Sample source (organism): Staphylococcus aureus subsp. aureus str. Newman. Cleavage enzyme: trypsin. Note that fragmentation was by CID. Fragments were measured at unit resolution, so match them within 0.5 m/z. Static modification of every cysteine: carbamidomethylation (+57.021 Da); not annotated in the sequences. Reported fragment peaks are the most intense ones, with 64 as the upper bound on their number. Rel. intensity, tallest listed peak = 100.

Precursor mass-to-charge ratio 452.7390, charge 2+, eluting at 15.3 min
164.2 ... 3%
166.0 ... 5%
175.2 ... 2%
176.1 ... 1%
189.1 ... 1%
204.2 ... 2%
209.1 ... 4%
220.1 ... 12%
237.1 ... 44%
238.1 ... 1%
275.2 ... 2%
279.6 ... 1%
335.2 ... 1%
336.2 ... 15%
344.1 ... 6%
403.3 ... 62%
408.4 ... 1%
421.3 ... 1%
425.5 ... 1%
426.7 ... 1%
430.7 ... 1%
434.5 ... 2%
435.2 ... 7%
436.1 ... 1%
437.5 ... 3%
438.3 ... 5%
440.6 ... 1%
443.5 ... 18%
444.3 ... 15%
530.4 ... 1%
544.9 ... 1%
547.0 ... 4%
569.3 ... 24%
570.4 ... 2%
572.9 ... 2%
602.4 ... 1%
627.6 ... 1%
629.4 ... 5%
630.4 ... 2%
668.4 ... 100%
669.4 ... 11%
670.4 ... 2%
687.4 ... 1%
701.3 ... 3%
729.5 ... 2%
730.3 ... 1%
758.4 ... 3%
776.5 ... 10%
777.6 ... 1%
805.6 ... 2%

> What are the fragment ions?
438.3,y4
569.3,y5 +M
668.4,y6 +V
805.6,y7 +H
403.3,y7^2
237.1,b2 +VH
336.2,b3 +V
630.4,b5 +MY
701.3,b6 +A
758.4,b7 +G
209.1,a2
220.1,y4^2 or b2-17
443.5,parent-18^2
570.4,y5+i
669.4,y6+i

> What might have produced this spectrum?
1) VHVMYAGK: very high

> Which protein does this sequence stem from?
FeS assembly ATPase SufC (sufC, A0A0H3K7Q2), residues 217 to 224.

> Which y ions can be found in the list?
y4, y5, y6 and y7.